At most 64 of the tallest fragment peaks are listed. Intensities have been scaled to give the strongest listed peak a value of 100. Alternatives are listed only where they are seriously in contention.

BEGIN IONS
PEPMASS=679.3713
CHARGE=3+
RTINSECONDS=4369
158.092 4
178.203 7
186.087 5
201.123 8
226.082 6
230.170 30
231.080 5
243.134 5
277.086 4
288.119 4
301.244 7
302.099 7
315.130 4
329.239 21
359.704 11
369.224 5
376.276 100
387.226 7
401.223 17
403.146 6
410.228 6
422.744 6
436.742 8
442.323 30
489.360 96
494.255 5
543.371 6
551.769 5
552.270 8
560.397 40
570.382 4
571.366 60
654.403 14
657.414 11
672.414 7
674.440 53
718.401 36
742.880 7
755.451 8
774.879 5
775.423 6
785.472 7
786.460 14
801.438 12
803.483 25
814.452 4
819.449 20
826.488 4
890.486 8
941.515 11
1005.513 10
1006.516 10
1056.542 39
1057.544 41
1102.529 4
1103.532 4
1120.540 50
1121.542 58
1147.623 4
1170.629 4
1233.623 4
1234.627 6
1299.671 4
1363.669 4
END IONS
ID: (tmt)-VLEM(ox)TADDLENALK(tmt) [confident, 99%]
Calculated mass: 2035.0913 Da; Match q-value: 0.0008; Precursor neutral mass: 2035.092 Da; Peptide ends: one end was not made by the enzyme; Residues the ladder does not order: none
Peak labels: 376.276 -> y1+; 489.360 -> y2+; 560.397 -> y3+; 674.440 -> y4+; 803.483 -> y5+; 329.239 -> b1+; 442.323 -> b2+; 571.366 -> b3+; 718.401 -> b4+; 819.449 -> b5+; 890.486 -> b6+; 1005.513 -> b7+; 1120.540 -> b8+; 1233.623 -> b9+; 657.414 -> y4-NH3+; 785.472 -> y5-H2O+; 786.460 -> y5-NH3+; 654.403 -> b4-CH4SO+; 755.451 -> b5-CH4SO+; 801.438 -> b5-H2O+; 826.488 -> b6-CH4SO+; 941.515 -> b7-CH4SO+; 1056.542 -> b8-CH4SO+; 1102.529 -> b8-H2O+; 301.244 -> a1+; 543.371 -> a3+; 158.092 -> NA-CO internal; 186.087 -> NA internal; 243.134 -> LE internal; 277.086 -> EM(ox) internal; 288.119 -> TAD internal; 302.099 -> ADD internal; 315.130 -> ENA internal; 403.146 -> TADD internal; 230.170 -> tag ion; 1006.516 -> b7+ isotope; 1057.544 -> b8-CH4SO+ isotope; 1103.532 -> b8-H2O+ isotope; 1121.542 -> b8+ isotope; 1234.627 -> b9+ isotope

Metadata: Organism(s): Mus musculus. Recorded for this sample: run type: fraction series; material: liver; genotype: Hlcs floxed; time: 24 h fasted; tmt mix: eGFP-injected control and iCre-injected Hlcs liver knockout; fraction: 14. enzyme=trypsin. For these measurements the instrument was Orbitrap Fusion Lumos and fragmentation was done by HCD.